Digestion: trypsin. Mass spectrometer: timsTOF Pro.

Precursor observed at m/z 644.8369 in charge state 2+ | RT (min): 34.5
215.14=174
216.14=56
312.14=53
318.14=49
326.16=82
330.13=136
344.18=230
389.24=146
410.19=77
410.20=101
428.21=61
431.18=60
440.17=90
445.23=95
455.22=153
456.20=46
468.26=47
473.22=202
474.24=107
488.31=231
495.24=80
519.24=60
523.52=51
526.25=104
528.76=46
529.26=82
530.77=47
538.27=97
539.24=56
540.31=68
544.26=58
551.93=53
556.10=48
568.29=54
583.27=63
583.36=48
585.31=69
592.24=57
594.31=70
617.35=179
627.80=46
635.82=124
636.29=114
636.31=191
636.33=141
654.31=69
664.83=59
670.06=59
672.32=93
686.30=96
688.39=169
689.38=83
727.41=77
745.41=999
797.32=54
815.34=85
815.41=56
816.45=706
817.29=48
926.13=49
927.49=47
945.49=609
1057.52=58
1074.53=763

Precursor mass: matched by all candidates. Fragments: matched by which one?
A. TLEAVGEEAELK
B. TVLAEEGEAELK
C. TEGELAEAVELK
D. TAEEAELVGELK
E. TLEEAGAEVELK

Choose E, TLEEAGAEVELK. Matched b and y ions per candidate: 6 for A, 2 for B, 4 for C, 3 for D and 14 for E.

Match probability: 99%
Assignments: y7 at 745.41; y10 at 1074.53; y8 at 816.45; y9 at 945.49; y4 at 488.31; b3 at 344.18; b4 at 473.22; y5 at 617.35; b2 at 215.14; y6 at 688.39; b4-H2O at 455.22; y3 at 389.24; precursor-NH3^2+ at 636.33; int. EEA at 330.13; precursor-H2O^2+ at 635.82; b5-H2O at 526.25; a4 at 445.23; b7 at 672.32; y10-NH3^2+ at 529.26; y7-H2O at 727.41; y11^2+ at 594.31; b7-H2O at 654.31; y11-H2O^2+ at 585.31; b6-H2O at 583.27; b5 at 544.26; y10-NH3 at 1057.52; y10-H2O^2+ at 528.76